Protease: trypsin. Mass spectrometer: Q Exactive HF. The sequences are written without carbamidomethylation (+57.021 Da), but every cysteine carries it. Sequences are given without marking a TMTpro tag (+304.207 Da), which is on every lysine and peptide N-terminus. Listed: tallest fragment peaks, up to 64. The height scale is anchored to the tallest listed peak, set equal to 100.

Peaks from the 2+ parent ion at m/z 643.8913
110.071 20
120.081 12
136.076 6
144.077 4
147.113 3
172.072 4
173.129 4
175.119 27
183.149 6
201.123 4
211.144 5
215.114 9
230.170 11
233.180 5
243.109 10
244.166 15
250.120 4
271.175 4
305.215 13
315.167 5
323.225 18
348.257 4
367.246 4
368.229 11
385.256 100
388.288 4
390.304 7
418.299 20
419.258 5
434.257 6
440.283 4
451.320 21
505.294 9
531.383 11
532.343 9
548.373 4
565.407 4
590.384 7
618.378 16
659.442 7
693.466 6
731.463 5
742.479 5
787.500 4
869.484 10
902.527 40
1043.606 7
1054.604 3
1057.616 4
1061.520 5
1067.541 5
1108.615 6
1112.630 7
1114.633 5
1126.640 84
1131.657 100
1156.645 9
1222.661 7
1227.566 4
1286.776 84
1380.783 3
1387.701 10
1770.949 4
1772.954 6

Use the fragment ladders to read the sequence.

Precursor (2+) at m/z 643.8913: neutral mass 1285.768 Da.

y fragments, read from the C-terminus, starting with one water and one proton (19.018):
y1 175.119: +156.101 = R
y3 385.256: +210.137 = a gap consistent with L/I + P
y(n) 869.484: +484.228 = residues not identified by this step
The last y ion falls 417.29 short of MH+, which corresponds to L/I with the terminal +304.21

Starting from a proton (1.007), the b series reads from the N-terminus:
b1 418.299: +417.292 = L/I with the terminal +304.21
b2 531.383: +113.084 = L/I
b3 659.442: +128.059 = Q
b4 787.500: +128.058 = Q
b5 902.527: +115.027 = D
Delta (MH+ - H2O - last b): 366.24 = residues not identified by this step

What the steps support is LLQQD<210.137>R; they leave the rest open. L = Leu or Ile.

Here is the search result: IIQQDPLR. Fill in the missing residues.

Gap 210.137 -> PL (210.137)
Calculated mass 1285.768 Da; observed 1285.768 Da.

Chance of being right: 99%
What each peak is: 175.119 (y1); 271.175 (y2-NH3); 305.215 (intact tag); 367.246 (y3-H2O); 368.229 (y3-NH3); 385.256 (y3); 390.304 (a1); 418.299 (b1); 531.383 (b2); 659.442 (b3); 787.500 (b4); 869.484 (y7); 902.527 (b5); 1286.776 (precursor)